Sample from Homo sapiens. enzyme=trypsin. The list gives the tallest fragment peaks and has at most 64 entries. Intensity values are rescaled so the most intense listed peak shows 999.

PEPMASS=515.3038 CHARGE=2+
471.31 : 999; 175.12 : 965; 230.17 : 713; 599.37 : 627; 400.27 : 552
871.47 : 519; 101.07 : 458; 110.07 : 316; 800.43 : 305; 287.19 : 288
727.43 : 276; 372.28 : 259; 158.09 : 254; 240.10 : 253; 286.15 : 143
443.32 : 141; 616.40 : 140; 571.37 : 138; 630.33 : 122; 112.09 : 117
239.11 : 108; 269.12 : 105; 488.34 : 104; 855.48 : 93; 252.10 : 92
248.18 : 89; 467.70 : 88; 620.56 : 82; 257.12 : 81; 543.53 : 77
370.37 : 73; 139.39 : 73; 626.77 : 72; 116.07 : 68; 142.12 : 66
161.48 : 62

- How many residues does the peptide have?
  Peptide length = 7 residues.

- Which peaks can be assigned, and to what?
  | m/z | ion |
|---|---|
| 101.07 | imm(Q) |
| 112.09 | imm(R-NH3) |
| 158.09 | y1-NH3 |
| 175.12 | y1 |
| 230.17 | tag ion |
| 257.12 | internal QQ |
| 286.15 | y2-NH3 |
| 287.19 | b1 |
| 372.28 | a2 |
| 400.27 | b2 |
| 443.32 | a3 |
| 471.31 | b3 |
| 571.37 | a4 |
| 599.37 | b4 |
| 630.33 | y5 |
| 727.43 | b5 |

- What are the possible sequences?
  [TMT6plex]-GLAQQQR
Match probability: 0.99

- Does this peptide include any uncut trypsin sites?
  None.

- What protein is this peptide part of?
  Cyclin-A2 (CCNA2, P20248), residues 60 to 66.

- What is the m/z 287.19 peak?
  Assignment for m/z 287.19: b1, i.e. the first residue (G), charge 1+.

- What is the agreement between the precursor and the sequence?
  The calculated m/z equals 515.3038; accordingly, the error equals +0.1 ppm.